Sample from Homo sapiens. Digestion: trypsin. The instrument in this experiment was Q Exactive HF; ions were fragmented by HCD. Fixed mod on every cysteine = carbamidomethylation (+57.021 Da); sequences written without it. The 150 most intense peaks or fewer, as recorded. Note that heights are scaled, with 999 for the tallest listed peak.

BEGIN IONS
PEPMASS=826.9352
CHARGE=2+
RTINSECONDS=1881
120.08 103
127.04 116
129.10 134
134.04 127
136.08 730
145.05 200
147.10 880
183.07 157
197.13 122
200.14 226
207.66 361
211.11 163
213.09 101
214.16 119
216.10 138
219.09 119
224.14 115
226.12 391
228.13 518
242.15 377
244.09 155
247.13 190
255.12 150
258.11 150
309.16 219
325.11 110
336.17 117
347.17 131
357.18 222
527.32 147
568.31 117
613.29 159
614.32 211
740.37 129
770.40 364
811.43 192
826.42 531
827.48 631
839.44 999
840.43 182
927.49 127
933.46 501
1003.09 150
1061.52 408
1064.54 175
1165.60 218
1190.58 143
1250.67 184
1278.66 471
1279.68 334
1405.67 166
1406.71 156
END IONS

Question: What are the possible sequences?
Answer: VQTERPQPQTLQLD, probability 0.99

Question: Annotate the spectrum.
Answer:
| m/z | ion |
|---|---|
| 134.04 | y1 |
| 200.14 | a2 |
| 211.11 | b2-NH3 |
| 228.13 | b2 |
| 247.13 | y2 |
| 357.18 | y3-H2O |
| 568.31 | int(PQTLQ) |
| 614.32 | b5 |
| 839.44 | b7 |
| 1064.54 | b9 |
| 1165.60 | b10 |
| 1278.66 | b11 |

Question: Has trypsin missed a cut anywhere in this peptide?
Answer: No missed sites.

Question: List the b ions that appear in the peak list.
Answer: b2, b5, b7, b9, b10 and b11.

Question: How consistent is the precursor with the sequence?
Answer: theoretical_mz=826.9338; error=+1.8 ppm.

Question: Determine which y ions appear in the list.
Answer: y1 and y2.